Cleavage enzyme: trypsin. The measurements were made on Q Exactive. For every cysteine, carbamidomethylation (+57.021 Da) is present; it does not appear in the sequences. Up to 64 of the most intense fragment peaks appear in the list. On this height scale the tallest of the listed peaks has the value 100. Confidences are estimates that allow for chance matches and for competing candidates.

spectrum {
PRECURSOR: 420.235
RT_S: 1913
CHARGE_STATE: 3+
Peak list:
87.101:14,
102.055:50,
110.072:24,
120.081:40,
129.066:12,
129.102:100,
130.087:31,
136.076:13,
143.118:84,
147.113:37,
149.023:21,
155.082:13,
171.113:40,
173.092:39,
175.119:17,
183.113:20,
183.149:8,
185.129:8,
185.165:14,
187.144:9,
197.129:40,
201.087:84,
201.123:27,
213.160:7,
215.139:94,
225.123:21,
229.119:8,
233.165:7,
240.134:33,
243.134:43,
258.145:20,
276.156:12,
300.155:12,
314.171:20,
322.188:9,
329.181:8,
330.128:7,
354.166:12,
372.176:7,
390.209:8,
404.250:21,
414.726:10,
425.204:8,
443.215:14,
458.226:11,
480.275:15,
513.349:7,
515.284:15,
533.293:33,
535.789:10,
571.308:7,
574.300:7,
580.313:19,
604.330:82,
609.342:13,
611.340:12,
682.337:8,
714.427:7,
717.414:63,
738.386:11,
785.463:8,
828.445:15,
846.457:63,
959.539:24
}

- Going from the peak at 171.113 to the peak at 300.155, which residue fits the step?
  That is a gap of 129.042, so it matches glutamate (E) (residue mass 129.043).

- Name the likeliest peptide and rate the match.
  VAEIELAEKEK - firm

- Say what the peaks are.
  102.055 -> E immonium, 129.102 -> y1-H2O, 130.087 -> y1-NH3, 143.118 -> a2, 147.113 -> y1, 171.113 -> b2, 258.145 -> y2-H2O, 276.156 -> y2, 300.155 -> b3, 314.171 -> AEI internal, 329.181 -> AEK internal, 354.166 -> EIE-H2O internal, 372.176 -> EIE internal, 404.250 -> y3, 414.726 -> y7-H2O^2+, 443.215 -> AEIE internal, 458.226 -> AEKE internal, 480.275 -> y8^2+, 515.284 -> y4-H2O, 533.293 -> y4, 535.789 -> y9-H2O^2+, 571.308 -> y10-H2O^2+, 580.313 -> y10^2+, 604.330 -> y5, 717.414 -> y6, 828.445 -> y7-H2O, 846.457 -> y7, 959.539 -> y8

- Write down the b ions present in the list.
  b2 and b3.

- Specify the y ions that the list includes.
  y1, y2, y3, y4, y5, y6, y7, y8 and y10.